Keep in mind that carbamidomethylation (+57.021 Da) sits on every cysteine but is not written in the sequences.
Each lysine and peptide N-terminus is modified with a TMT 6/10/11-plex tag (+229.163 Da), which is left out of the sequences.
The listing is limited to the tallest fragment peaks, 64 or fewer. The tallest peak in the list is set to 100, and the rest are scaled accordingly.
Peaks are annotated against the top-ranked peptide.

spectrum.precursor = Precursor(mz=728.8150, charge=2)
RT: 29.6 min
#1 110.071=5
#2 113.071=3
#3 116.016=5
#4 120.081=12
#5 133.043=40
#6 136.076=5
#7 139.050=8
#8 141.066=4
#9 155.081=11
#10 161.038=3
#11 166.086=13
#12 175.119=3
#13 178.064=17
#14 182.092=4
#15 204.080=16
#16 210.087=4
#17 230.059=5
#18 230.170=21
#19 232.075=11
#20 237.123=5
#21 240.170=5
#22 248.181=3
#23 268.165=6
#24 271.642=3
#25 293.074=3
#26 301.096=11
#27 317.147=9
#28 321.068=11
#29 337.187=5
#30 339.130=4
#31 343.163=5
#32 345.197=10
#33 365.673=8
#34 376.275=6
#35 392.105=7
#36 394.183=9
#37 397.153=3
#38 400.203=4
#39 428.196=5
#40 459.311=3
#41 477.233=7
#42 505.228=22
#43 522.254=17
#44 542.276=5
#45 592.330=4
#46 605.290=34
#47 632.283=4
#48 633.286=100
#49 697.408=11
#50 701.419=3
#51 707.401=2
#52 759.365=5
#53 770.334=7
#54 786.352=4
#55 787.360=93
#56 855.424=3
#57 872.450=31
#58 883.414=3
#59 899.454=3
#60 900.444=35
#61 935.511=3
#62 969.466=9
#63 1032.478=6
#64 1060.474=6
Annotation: 166.086 y1 +F; 237.123 y2 +A; 397.153 y3 +C; 345.197 b1 +D; 505.228 b2 +C; 633.286 b3 +Q; 787.360 b5 +PG; 900.444 b6 +L; 1060.474 b7 +C; 770.334 b5-NH3; 883.414 b6-NH3; 477.233 a2; 605.290 a3; 759.365 a5; 872.450 a6; 1032.478 a7; 155.081 internal-PG; 204.080 internal-CA-CO; 232.075 internal-CA; 268.165 internal-PGL; 293.074 internal-CC-CO; 321.068 internal-CC; 392.105 internal-CCA; 428.196 internal-PGLC; 120.081 F immonium; 133.043 C(cam) immonium; 230.170 tag ion
Peptide: DCQPGLCCAF - 99%
PTMs: only the fixed ones; Formula: C57[13C]4H94N15[15N]O19S3; Error: +0.5 ppm; Organism: Homo sapiens; Neutral mass: 1455.615 Da; Cleavage: one end was not made by the enzyme; Residues whose order the peaks leave open: P4-G5

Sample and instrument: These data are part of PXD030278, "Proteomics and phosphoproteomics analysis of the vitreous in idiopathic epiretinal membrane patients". Organism of origin: Homo sapiens. Vitreous lysed with protease and phosphatase inhibitors, acetone-precipitated, trypsin-digested, TMT-labelled, high-pH RP fractionated into 9 fractions, IMAC phosphopeptide enrichment; nanoLC-MS/MS on Orbitrap Exploris 480 with FAIMS, DDA HCD. Sample conditions: material: vitreous humor. Proteolysis was carried out with trypsin. The fragmentation method was HCD, and the measurements were made on Orbitrap Exploris 480.